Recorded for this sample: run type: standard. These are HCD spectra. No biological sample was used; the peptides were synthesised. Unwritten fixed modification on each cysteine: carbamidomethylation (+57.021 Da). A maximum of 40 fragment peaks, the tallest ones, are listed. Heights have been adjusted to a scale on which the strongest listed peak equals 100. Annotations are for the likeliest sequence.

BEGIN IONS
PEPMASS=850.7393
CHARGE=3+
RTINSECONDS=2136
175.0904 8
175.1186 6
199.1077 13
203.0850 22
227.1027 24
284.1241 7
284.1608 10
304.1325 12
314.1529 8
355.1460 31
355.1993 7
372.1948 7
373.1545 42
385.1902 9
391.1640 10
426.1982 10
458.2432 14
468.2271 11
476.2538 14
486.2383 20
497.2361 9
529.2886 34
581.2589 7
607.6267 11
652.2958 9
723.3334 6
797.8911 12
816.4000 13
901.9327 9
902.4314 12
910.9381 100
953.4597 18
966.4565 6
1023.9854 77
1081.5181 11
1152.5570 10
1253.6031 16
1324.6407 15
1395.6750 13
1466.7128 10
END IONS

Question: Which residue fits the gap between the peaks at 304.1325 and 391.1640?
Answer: The match is serine (S): gap 87.0315, residue mass 87.0320.

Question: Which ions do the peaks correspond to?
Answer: 175.12 [y1 +R] | 529.29 [y4 +PWA] | 816.40 [y7 +SAE] | 953.46 [y8 +H] | 1081.52 [y9 +Q] | 1152.56 [y10 +A] | 1253.60 [y11 +T] | 1324.64 [y12 +A] | 1395.68 [y13 +A] | 1466.71 [y14 +A] | 797.89 [y16++ +GA] | 910.94 [y18++ +PE] | 1023.99 [y20++ +PE] | 203.09 [b2 +MA] | 304.13 [b3 +T] | 391.16 [b4 +S] | 468.23 [y8-H2O++] | 901.93 [y18-H2O++] | 966.46 [y19-H2O++] | 373.15 [b4-H2O] | 486.24 [b5-H2O] | 175.09 [a2] | 199.11 [internal PE-CO] | 227.10 [internal PE] | 284.12 [internal PEG] | 426.20 [internal PEGAA] | 497.24 [internal PEGAAA] | 581.26 [internal PEPEGA] | 902.43 [y18-H2O++ iso1]

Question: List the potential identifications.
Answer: MATSIPEPEGAAAATAQHSAEPWAR
Match confidence: almost certain